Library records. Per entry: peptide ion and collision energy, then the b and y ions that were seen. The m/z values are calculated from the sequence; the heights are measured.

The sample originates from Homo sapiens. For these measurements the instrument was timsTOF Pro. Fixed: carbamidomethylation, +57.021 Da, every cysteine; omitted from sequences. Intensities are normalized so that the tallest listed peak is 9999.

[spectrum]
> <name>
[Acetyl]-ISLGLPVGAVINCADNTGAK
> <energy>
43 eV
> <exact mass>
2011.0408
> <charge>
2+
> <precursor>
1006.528
1486.732|1365 [y15] 1389.679|1092 [y14] 1336.729|1241 [b13] 1290.611|2059 [y13] 1233.589|248 [y12] 1162.552|1787 [y11] 1063.484|1315 [y10] 950.400|843 [y9] 949.572|1612 [b10] 850.503|1092 [b9]
836.357|1389 [y8] 779.466|769 [b8] 722.445|1266 [b7] 676.326|1365 [y7] 623.376|1042 [b6] 605.289|1166 [y6] 526.324|4392 [b5] 490.262|1116 [y5] 413.239|9999 [b4] 376.219|893 [y4]
356.218|1985 [b3] 243.134|1787 [b2]

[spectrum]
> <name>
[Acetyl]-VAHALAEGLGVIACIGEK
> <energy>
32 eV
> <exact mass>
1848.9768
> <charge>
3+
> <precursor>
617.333
1116.608|2463 [y11] 1060.579|1478 [b11] 961.510|6059 [b10] 946.503|2168 [y9] 904.489|1822 [b9] 889.481|2020 [y8] 791.405|9999 [b8] 790.413|6699 [y7] 734.383|4777 [b7] 677.329|7387 [y6]
606.292|6205 [y5] 605.341|7880 [b6] 587.335|2265 [b12++] 534.303|6254 [b5] 481.259|3103 [b10++] 452.748|4235 [b9++] 446.261|2364 [y4] 421.219|8671 [b4] 396.206|4975 [b8++] 395.710|5912 [y7++]
350.182|5024 [b3] 339.168|4777 [y6++] 333.177|3349 [y3] 276.155|3794 [y2] 213.123|3842 [b2]

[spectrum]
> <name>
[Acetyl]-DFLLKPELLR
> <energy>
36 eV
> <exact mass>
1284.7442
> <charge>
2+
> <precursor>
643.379
1128.714|264 [y9] 981.646|1183 [y8] 885.472|655 [b7] 868.561|3132 [y7] 756.429|196 [b6] 755.477|4067 [y6] 627.382|9999 [y5] 531.281|511 [b4] 530.330|493 [y4] 418.197|1429 [b3]
401.287|536 [y3] 305.113|3071 [b2] 288.203|647 [y2]

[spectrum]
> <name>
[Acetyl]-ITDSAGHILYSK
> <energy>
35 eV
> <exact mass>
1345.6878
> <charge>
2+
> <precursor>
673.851
1200.589|6772 [b11] 1191.600|1042 [y11] 1113.557|6039 [b10] 1090.553|5834 [y10] 975.526|3957 [y9] 950.494|2291 [b9] 888.494|4582 [y8] 837.410|4062 [b8] 817.457|5312 [y7] 760.435|3437 [y6]
724.326|5102 [b7] 623.376|4895 [y5] 530.246|6772 [b5] 510.292|6772 [y4] 459.209|7914 [b4] 397.208|9999 [y3] 372.177|4375 [b3] 234.145|5624 [y2]

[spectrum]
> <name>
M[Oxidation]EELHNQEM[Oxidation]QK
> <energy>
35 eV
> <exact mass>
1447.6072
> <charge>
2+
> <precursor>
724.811
1302.509|9711 [b10] 1172.536|6713 [y9] 1043.494|7856 [y8] 1027.415|9569 [b8] 930.410|3713 [y7] 898.372|1999 [b7] 793.351|9428 [y6] 770.314|5429 [b6] 679.308|8285 [y5] 656.271|3427 [b5]
551.249|6284 [y4] 519.212|3000 [b4] 422.207|8568 [y3] 406.128|9999 [b3] 277.085|1571 [b2]

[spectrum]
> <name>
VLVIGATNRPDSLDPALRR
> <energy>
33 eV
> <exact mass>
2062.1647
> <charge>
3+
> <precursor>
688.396
1451.785|2727 [b14] 945.034|4602 [b18++] 927.537|2614 [y8] 926.013|6645 [y17++] 876.479|9999 [y16++] 819.937|7270 [y15++] 791.426|3750 [y14++] 755.908|2273 [y13++] 705.384|4431 [y12++] 668.883|4260 [b13++]
612.394|4716 [y5] 570.312|5795 [y10++] 515.341|2102 [y4] 464.272|4772 [y8++] 444.304|795 [y3] 425.312|3181 [b4] 312.228|7499 [b3] 306.701|6874 [y5++] 213.160|4602 [b2]

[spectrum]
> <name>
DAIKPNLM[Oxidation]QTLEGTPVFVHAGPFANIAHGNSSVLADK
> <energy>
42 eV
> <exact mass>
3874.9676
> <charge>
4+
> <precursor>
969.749
1333.176|6933 [b25++] 1128.572|2932 [b10] 1027.524|4399 [b9] 1027.517|1466 [y10] 890.458|4934 [y9] 884.952|9999 [y18++] 849.434|2666 [y17++] 820.923|5331 [y16++] 752.430|4267 [b7] 606.323|8134 [y12++]
564.790|5732 [b10++] 549.781|6664 [y11++] 300.155|4799 [b3]

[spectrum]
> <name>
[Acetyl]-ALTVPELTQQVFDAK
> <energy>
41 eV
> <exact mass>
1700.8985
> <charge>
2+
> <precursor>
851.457
1374.726|857 [y12] 1275.658|9999 [y11] 1178.605|2978 [y10] 1049.563|408 [y9] 936.479|2408 [y8] 867.482|4489 [b8] 835.431|1306 [y7] 707.372|1673 [y6] 653.350|1346 [b6] 579.314|2245 [y5]
480.245|2204 [y4] 427.255|1673 [b4] 333.177|2978 [y3] 328.187|7304 [b3] 227.139|3103 [b2]

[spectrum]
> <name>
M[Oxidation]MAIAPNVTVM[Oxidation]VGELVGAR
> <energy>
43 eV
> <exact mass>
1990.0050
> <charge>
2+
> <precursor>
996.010
1528.815|2871 [y15] 1457.778|1286 [y14] 1147.614|3960 [y11] 1046.566|2871 [y10] 947.498|2773 [y9] 844.406|2573 [b8] 800.462|4951 [y8] 745.337|2573 [b7] 701.394|7426 [y7] 644.373|6337 [y6]
631.294|2178 [b6] 534.241|7621 [b5] 463.204|9999 [b4] 402.246|5248 [y4] 350.120|5546 [b3] 279.083|7524 [b2]

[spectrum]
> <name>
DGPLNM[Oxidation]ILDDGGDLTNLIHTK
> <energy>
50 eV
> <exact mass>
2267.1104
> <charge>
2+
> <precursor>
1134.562
1398.686|2820 [y13] 1329.563|5258 [b13] 1283.659|5898 [y12] 1168.632|3845 [y11] 1100.493|3076 [b10] 985.466|5512 [b9] 939.562|4614 [y8] 870.439|5898 [b8] 826.478|9872 [y7] 757.355|4743 [b7]
725.430|3332 [y6] 644.271|6923 [b6] 611.388|1282 [y5] 498.303|9999 [y4] 497.235|4743 [b5] 385.219|7948 [y3] 383.193|6284 [b4] 270.108|9740 [b3]

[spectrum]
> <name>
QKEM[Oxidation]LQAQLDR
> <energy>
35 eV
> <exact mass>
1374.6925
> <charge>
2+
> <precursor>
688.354
1119.546|4443 [y9] 1086.561|3889 [b9] 990.504|8334 [y8] 843.468|1852 [y7] 730.384|9628 [y6] 602.326|7221 [y5] 533.239|9999 [b4] 531.289|4074 [y4] 386.203|9628 [b3]